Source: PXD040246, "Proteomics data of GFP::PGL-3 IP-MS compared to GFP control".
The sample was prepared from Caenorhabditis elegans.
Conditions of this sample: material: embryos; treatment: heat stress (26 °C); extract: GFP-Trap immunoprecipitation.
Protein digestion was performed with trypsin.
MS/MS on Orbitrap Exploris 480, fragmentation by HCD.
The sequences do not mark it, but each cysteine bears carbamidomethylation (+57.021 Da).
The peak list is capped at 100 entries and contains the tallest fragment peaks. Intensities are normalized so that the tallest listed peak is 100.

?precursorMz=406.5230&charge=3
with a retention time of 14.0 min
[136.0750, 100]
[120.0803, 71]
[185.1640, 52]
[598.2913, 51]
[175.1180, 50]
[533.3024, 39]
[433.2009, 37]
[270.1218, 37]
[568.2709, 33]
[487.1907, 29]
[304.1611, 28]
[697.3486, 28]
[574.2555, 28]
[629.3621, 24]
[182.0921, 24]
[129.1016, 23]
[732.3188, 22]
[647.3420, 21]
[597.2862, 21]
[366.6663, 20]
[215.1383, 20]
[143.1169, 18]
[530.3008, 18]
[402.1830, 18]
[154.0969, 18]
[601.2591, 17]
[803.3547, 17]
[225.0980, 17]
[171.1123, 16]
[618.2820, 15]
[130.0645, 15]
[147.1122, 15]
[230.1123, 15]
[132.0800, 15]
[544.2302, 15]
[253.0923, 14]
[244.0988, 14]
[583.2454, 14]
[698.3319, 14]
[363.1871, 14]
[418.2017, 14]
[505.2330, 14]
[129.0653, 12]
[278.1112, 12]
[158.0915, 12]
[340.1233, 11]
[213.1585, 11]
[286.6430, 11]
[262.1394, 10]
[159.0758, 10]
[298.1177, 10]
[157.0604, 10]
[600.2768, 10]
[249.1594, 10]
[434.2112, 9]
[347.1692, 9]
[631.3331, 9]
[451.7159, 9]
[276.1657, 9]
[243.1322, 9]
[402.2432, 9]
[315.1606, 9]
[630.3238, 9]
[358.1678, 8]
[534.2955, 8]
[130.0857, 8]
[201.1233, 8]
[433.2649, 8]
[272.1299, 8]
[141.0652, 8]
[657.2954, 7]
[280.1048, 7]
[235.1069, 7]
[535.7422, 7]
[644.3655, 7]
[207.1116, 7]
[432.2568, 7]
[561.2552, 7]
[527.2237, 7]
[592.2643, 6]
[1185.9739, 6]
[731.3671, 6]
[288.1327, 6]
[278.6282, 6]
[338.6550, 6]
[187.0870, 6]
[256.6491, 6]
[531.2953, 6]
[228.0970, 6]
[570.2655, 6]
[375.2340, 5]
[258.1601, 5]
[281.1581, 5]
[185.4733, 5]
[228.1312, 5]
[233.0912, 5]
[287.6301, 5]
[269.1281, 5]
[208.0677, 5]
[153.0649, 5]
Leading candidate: FSHDIGQEER
Conf.: secure
Modified residues: none
Calculated monoisotopic mass: 1216.5473 Da
Precursor error: -0.1 ppm
Explained intensity: 24%
From protein: Proline-rich protein PRCC (prcc-1, Q18535)
Species: Caenorhabditis elegans
Precursor neutral mass: 1216.547 Da
Fragment matches:
Imm-F 120.0803
y1-NH3 158.0915
y1 175.1180
a2 207.1116
b2 235.1069
b4^2 244.0988
y4-H2O^2 272.1299
y2 304.1611
int SHD 340.1233
y3 433.2009
b4 487.1907
y9-NH3^2 527.2237
y9^2 535.7422
y4-NH3 544.2302
y4 561.2552
b5 600.2768
y5-NH3 601.2591
y5 618.2820
b6 657.2954
y6 731.3671